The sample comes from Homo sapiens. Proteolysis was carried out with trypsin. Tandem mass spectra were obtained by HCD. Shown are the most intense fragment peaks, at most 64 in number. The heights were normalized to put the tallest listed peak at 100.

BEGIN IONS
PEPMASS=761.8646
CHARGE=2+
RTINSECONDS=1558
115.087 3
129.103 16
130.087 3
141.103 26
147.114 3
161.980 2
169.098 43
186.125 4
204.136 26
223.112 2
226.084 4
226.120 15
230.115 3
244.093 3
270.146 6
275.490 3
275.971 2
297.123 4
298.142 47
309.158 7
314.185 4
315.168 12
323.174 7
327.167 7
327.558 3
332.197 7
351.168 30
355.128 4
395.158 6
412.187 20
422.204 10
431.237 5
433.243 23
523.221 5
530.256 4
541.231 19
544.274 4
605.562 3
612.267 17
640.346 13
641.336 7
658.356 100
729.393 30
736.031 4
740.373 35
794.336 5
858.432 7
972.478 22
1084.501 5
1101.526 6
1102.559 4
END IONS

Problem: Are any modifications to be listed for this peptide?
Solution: Yes. Modification(s): cyclisation to pyroglutamate on the N-terminus.

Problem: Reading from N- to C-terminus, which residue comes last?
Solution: Lysine [K].

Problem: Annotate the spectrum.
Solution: y1 +K = 147.114, y2 +G = 204.136, y3 +Q = 332.197, y4 +T = 433.243, y6 +PQ = 658.356, y7 +A = 729.393, y8 +E = 858.432, y9 +N = 972.478, y10 +E = 1101.526, b4 = 351.168, b5 +A = 422.204, b8 +ENE = 794.336, y1-H2O = 129.103, y1-NH3 = 130.087, y2-H2O = 186.125, y3-H2O = 314.185, y3-NH3 = 315.168, y5-NH3 = 544.274, y6-H2O = 640.346, y6-NH3 = 641.336, y10-NH3 = 1084.501, a3 = 226.120, a4 = 323.174, internal AP-CO = 141.103, internal AP = 169.098, internal EN-H2O = 226.084, internal QT = 230.115, internal EN = 244.093, internal PAE = 298.142, internal PQT-H2O = 309.158, internal PQT = 327.167, internal PAEN = 412.187, internal PAENE = 541.231, internal PAENEA = 612.267

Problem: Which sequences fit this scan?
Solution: [-17.0265]-QAAPAENEAPQTQGK
Reliability: high, 99%

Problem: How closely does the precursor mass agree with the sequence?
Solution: Error +5.7 ppm vs. calculated m/z 761.8603.

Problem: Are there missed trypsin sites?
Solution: No, none.

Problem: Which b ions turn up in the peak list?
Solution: b4, b5 and b8.

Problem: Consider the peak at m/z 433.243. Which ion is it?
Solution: The ion at m/z 433.243 is y4, corresponding to the last 4 residues (TQGK), charge 1+.